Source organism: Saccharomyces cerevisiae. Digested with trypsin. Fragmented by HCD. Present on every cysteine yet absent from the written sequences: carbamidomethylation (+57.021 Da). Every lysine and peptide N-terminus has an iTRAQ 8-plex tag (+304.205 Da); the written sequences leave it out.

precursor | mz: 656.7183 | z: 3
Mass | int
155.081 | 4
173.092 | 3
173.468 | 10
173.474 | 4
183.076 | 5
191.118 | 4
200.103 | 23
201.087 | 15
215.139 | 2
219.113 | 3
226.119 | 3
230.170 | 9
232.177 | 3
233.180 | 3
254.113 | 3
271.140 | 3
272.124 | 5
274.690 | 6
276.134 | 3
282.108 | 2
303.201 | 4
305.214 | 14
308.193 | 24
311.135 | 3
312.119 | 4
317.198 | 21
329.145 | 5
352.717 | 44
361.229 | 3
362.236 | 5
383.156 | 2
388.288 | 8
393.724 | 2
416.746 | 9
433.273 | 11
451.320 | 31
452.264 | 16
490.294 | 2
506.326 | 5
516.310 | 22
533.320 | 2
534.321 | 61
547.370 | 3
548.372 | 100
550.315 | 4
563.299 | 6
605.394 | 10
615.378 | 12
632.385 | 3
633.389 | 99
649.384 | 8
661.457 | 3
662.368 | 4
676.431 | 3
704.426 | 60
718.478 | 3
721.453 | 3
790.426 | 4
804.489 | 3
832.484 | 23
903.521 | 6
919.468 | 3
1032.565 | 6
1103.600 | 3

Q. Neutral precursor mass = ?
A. The m/z less the proton mass (1.00728), all multiplied by 3, is 1967.133 Da.

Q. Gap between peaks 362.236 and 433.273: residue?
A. The spacing of 71.037 matches alanine (A), whose residue mass is 71.037.

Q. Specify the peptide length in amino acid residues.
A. Residues: 14.

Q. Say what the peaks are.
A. 451.320: y1 +K, 548.372: y2 +P, 274.690: y2++, 661.457: y3 +I, 718.478: y4 +G, 533.320: y7++ +EAF, 362.236: b1 +G, 433.273: b2 +A, 534.321: b3 +T, 633.389: b4 +V, 704.426: b5 +A, 832.484: b6 +Q, 903.521: b7 +A, 1032.565: b8 +E, 1103.600: b9 +A, 516.310: b3-H2O, 615.378: b4-H2O, 506.326: a3, 605.394: a4, 676.431: a5, 804.489: a6, 155.081: internal-AT-H2O, 173.092: internal-AT, 183.076: internal-AE-H2O, 191.118: internal-AF-CO, 200.103: internal-AQ, 201.087: internal-AE, 219.113: internal-AF, 254.113: internal-AEA-H2O, 271.140: internal-AQA, 272.124: internal-AEA, 276.134: internal-AFG, 311.135: internal-QAE-H2O, 329.145: internal-QAE, 305.214: tag ion

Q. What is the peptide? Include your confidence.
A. GATVAQAEAFGIPK
Confidence in the match: 0.99
Also possible: -

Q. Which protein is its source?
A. DNA-directed RNA polymerase I subunit RPA49 (RPA49, Q01080), residues 373 to 386.

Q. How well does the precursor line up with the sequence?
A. By calculation the m/z is 656.7173, which means an error of +1.5 ppm.

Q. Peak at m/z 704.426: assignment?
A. The annotation at m/z 704.426 is b5, which stands for the first 5 residues (GATVA), charge 1+.

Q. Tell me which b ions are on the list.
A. b1, b2, b3, b4, b5, b6, b7, b8 and b9.